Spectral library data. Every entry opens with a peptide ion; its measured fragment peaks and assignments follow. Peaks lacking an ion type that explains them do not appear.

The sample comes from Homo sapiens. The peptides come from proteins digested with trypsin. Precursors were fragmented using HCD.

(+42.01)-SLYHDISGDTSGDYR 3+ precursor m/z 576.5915
110.072 7 imm. H
136.077 8 imm. Y
145.062 4 int. SG
158.093 3 y1-NH3
171.078 4 int. TS-H2O
173.129 2 int. IS-CO
175.120 9 y1
189.088 2 int. TS
199.073 2 int. DT-H2O
201.125 2 int. IS
215.141 4 a2
217.083 3 int. DT
225.125 7 b2-H2O
253.095 9 int. HD
260.090 4 int. SGD
273.136 2 int. YH-CO
301.132 7 int. YH
320.642 2 b5-H2O^2
321.159 6 y2-NH3
338.185 100 y2
361.138 2 int. SGDT
366.180 2 int. HDI
416.159 6 int. YHD
435.202 3 y3-H2O
453.213 5 y3
510.235 18 y4
525.249 5 b4-H2O
529.245 2 int. LYHD
597.267 18 y5
640.277 27 b5-H2O
658.287 4 b5
698.314 9 y6
753.362 8 b6-H2O
771.368 2 b6
840.399 3 b7-H2O
852.357 3 y8-H2O
939.387 2 y9-H2O
1012.446 3 b9-H2O
1030.456 2 b9
Confidence: 99%